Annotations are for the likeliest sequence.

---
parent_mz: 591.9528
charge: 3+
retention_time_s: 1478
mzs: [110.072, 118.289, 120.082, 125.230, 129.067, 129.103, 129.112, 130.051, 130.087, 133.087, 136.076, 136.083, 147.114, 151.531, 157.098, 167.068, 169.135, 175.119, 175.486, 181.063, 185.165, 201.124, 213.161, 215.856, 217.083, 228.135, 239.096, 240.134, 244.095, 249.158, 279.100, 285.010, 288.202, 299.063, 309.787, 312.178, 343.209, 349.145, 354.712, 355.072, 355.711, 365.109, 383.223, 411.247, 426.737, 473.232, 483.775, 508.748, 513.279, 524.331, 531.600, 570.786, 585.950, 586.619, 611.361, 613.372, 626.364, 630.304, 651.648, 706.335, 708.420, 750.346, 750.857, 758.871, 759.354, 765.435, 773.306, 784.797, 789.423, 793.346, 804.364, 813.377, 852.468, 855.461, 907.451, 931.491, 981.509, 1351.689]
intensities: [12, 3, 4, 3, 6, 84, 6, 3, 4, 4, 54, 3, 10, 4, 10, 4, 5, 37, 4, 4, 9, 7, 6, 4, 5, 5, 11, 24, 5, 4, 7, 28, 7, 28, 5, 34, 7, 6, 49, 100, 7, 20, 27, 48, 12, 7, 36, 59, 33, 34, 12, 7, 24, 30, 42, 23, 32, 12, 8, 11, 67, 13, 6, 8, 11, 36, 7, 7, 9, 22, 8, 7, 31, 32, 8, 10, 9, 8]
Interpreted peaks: 175.119 -> y1, 312.178 -> y2, 411.247 -> y3, 524.331 -> y4, 611.361 -> y5, 708.420 -> y6, 354.712 -> y6(2+), 765.435 -> y7, 383.223 -> y7(2+), 852.468 -> y8, 426.737 -> y8(2+), 981.509 -> y9, 630.304 -> y11(2+), 130.051 -> b1, 793.346 -> b6, 750.346 -> y13-17(2+), 240.134 -> b2-18, 585.950 -> prec-18(3+), 185.165 -> internal IV-28, 201.124 -> internal SI, 213.161 -> internal IV, 217.083 -> internal ES, 279.100 -> internal YD, 110.072 -> Imm-H, 136.076 -> Imm-Y
Suggested sequence: [+42.0106]-SKQEYDESGPSIVHR
Chance of being right: 0.99
Modified residues: acetylation on the N-terminus
Theoretical neutral mass: 1772.8329 Da
Backbone bonds with an ion: 11 of 14
Order not shown by the fragments: K2-E4, Y5-D6

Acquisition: Sample from Homo sapiens. Fragmented using HCD.